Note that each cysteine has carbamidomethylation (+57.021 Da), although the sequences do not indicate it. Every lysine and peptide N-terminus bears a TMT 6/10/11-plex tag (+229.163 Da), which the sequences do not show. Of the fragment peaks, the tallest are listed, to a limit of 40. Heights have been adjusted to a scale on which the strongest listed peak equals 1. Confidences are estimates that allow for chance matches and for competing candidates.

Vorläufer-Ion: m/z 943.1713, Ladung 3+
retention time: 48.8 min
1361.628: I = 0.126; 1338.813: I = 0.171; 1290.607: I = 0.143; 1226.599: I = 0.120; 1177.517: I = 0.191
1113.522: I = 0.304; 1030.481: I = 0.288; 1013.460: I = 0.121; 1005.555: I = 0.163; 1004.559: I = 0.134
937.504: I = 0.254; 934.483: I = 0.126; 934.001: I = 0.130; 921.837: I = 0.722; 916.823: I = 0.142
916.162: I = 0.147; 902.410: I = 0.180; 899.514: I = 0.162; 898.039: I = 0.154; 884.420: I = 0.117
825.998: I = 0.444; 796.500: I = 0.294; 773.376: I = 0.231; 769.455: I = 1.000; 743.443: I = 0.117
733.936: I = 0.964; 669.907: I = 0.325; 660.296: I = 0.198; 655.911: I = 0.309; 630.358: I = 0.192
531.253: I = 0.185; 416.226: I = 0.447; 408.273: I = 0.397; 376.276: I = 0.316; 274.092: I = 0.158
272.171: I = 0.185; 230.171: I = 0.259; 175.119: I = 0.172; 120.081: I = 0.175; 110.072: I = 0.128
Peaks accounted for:
769.455: b10 2+
733.936: b9 2+
921.837: p-CH4SO 3+
416.226: y4
825.998: b11 2+
408.273: b3 2+
669.907: b8 2+
1113.522: y10-CH4SO
1030.481: y9
230.171: intact tag
937.504: p-NH3 3+
773.376: y7
660.296: y6
1177.517: y10
272.171: y2
531.253: y5
175.119: y1
1338.813: b8
899.514: b12 2+
1290.607: y11
1361.628: y12
1013.460: y9-NH3
1226.599: y11-CH4SO
884.420: y8-H2O
Plausible peptides:
1. LKDLEE[Dehydrated]GIQALM[Oxidation]QELEDGSPR	uncertain, 45%
2. LKDLE[Dehydrated]EGIQALM[Oxidation]QELEDGSPR	uncertain, 40%
Localization is not certain.
Precursor neutral mass: 2826.492 Da

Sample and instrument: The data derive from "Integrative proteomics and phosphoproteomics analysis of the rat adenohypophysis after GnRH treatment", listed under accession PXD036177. The sample originates from Rattus norvegicus. The sample: material: adenohypophysis; multiplexed conditions: negative control and GnRH (gonadorelin) treated. The enzyme used for digestion was trypsin. Peptides were fragmented with HCD and the spectra were recorded on Q Exactive HF.